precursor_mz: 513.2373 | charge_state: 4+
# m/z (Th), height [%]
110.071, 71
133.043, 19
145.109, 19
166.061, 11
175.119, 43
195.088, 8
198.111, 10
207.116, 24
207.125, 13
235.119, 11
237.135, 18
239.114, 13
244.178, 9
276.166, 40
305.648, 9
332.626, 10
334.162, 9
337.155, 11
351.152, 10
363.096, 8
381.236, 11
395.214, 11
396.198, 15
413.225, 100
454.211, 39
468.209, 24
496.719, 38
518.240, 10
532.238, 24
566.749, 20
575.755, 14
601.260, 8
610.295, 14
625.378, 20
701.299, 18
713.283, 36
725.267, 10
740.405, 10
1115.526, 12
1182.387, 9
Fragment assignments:
  110.071 imm. H
  133.043 imm. C(cam)
  145.109 whole tag
  175.119 y1
  195.088 internal-HG
  198.111 y3-18^2
  207.116 y3^2
  207.125 internal-PH-28
  235.119 internal-PH
  237.135 internal-VH
  239.114 internal-HT
  244.178 b1
  276.166 y2
  351.152 b4^2
  363.096 internal-SC(cam)D
  381.236 b2
  395.214 y3-18
  396.198 y3-17
  413.225 y3
  468.209 b6^2
  496.719 b7^2
  532.238 b8^2
  566.749 b9-18^2
  575.755 b9^2
  625.378 y5
  701.299 b4
  713.283 b11^2
  740.405 y6
  1115.526 y10
Assignment: (itraq4)-VHC(cam)C(cam)PHGASC(cam)DLVHTR
Confidence in the match: 0.99
Elemental formula: C80[13C]3H132N29[15N]O25S3
Calculated mass: 2048.9213 Da
Error: -0.6 ppm
Explained intensity: 83%
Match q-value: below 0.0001
Protein: Progranulin (Grn, P28798)
Residues whose order the peaks leave open: P5-H6, L12-V13

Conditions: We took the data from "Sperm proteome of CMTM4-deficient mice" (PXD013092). Species: Mus musculus. Sample conditions: material: sperm; itraq mix: Cmtm4 knockout and wild type. Protease used: trypsin. MS instrument: Q Exactive.